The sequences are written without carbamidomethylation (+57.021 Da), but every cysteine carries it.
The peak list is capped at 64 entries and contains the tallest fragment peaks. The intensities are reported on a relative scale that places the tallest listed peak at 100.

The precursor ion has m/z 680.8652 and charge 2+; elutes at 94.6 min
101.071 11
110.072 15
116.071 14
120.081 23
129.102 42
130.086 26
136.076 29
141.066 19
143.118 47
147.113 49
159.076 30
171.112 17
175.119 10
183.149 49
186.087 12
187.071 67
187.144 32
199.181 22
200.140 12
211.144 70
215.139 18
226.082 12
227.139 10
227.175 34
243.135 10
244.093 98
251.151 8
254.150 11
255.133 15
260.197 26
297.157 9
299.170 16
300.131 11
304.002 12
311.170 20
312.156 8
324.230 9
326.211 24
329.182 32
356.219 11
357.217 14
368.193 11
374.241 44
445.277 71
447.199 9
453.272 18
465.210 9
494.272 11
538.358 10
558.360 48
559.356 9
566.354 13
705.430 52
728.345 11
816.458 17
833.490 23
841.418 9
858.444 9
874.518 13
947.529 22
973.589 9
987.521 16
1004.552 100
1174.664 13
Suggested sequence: GEGLGNQFLANIK
Confidence: secure, 99%
PTMs: none; Elemental formula: C60H97N17O19; Theoretical neutral mass: 1359.7147 Da; Explained intensity: 60%; Backbone bonds with an ion: 11 of 12; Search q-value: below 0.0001; Stretches of unproven order: G1-E2
Peak labels: 101.071 = immonium Q | 120.081 = immonium F | 129.102 = y1-H2O+ | 130.086 = y1-NH3+ | 143.118 = int(GL-CO) | 147.113 = y1+ | 159.076 = a2+ | 171.112 = int(GL) | 186.087 = int(AN) | 187.071 = b2+ | 226.082 = b3-H2O+ | 244.093 = b3+ | 260.197 = y2+ | 299.170 = int(LAN) | 300.131 = int(GNQ) | 357.217 = y3-NH3+ | 374.241 = y3+ | 445.277 = y4+ | 447.199 = int(GNQF) | 494.272 = y9-NH3++ | 558.360 = y5+ | 705.430 = y6+ | 816.458 = y7-NH3+ | 833.490 = y7+ | 947.529 = y8+ | 987.521 = y9-NH3+ | 1004.552 = y9+ | 1174.664 = y11+

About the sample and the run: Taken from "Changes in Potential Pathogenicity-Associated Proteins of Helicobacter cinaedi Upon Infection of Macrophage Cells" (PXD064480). Origin (species): Helicobacter cinaedi CCUG 18818 = ATCC BAA-847. Experimental condition: strain: ATCC BAA-847. Protease: trypsin. The measurements were made on Q Exactive HF.